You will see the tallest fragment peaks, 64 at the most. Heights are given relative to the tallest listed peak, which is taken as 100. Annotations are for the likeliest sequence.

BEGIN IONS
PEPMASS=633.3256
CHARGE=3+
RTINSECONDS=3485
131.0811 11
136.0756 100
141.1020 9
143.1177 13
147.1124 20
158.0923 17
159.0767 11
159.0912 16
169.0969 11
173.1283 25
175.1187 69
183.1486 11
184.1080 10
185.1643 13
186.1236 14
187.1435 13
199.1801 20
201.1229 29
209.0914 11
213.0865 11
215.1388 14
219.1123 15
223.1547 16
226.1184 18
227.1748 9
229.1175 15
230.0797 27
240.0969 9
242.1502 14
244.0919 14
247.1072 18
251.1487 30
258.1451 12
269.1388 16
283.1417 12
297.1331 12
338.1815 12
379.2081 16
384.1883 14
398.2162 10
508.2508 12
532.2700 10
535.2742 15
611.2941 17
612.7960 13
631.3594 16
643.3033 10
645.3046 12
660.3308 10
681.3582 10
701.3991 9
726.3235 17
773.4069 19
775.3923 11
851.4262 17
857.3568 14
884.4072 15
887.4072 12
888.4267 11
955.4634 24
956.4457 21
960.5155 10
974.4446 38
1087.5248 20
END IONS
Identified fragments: 175.12 = y1 +R, 379.21 = y3 +FG, 508.25 = y4 +E, 645.30 = y5 +H, 887.41 = y7 +NQ, 974.44 = y8 +S, 1087.52 = y9 +L, 612.80 = y10++ +H, 158.09 = y1-NH3, 660.33 = y11-H2O++, 226.12 = b2-H2O, 283.14 = b3-H2O, 338.18 = internal-HLS, 398.22 = internal-FLH
Match: DKGIFLHLSNQHEFGR
Reliability: confident
Next best: none found
Formula: C85H128N26O24 | Error: -2.4 ppm | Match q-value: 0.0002 | Protein: Multifunctional procollagen lysine hydroxylase and glycosyltransferase LH3 (PLOD3, O60568) | Organism: Homo sapiens

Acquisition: The sample was prepared from Homo sapiens. Conditions of this sample: strain: MO3.13 oligodendroglial cell line; material: cells; treatment: untreated control; medium: DMEM high glucose with 10% FBS. For digestion, trypsin was used. Instrument: Q Exactive (fragmentation by HCD).